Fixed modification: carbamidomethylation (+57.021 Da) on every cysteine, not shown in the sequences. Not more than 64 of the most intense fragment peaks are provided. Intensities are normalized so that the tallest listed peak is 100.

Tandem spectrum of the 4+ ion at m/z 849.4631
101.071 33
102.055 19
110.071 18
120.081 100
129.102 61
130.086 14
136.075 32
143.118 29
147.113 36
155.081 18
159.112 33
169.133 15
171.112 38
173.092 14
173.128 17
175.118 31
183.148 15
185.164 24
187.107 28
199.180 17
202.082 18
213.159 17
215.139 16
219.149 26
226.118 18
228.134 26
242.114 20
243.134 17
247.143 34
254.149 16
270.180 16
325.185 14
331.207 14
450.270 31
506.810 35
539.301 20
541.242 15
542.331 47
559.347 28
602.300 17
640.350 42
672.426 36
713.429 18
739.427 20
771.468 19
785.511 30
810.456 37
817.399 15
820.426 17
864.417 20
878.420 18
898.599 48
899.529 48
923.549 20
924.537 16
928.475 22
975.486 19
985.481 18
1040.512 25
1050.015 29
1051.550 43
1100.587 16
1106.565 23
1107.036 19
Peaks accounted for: 101.071 imm(Q), 102.055 imm(E), 110.071 imm(H), 120.081 imm(F), 143.118 internal AV-28, 159.112 a2, 171.112 internal AV, 175.118 y1, 185.164 internal IV-28, 187.107 b2, 202.082 internal NS, 213.159 internal IV, 215.139 internal IE-28, 228.134 internal VQ, 243.134 internal IE, 247.143 y7^3, 331.207 y3, 450.270 b8^2, 506.810 b9^2, 539.301 y5, 542.331 b10^2, 640.350 y6, 739.427 y7, 771.468 b7, 810.456 y8, 820.426 y15^2, 899.529 b8, 923.549 y9, 928.475 y17^2, 985.481 y18^2, 1050.015 y19^2, 1106.565 y20^2
Rank 1: SVFKPIVQIAVIENSESLDCQLLAVTHAGVR via the M+1 peak
Assignment confidence: fairly confident
Chemical formula: C150H249N41O46S
Theoretical neutral mass: 3392.8126 Da
Cleavages seen: 17 of 30
Source protein: Nuclear pore complex protein Nup155 (NUP155, O75694)
Position in protein: 337-367
Precursor neutral mass: 3393.823 Da (M+1 peak)
Order taken from the database: S1-V2, F3-V7, S15-E16, S17-L22, H27-A28, G29-V30

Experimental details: Taxonomy: Homo sapiens. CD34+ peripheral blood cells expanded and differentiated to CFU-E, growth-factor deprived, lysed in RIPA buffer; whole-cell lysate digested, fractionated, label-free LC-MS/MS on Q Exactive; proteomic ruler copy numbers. Experimental condition: strain: primary erythroid progenitor (CFU-E) cells; material: whole cell lysate; clinical group: healthy donor; treatment: unstimulated, growth factor deprived; method: label-free LC-MS/MS, Q Exactive. The peptides result from digestion with trypsin. Precursors were fragmented using HCD.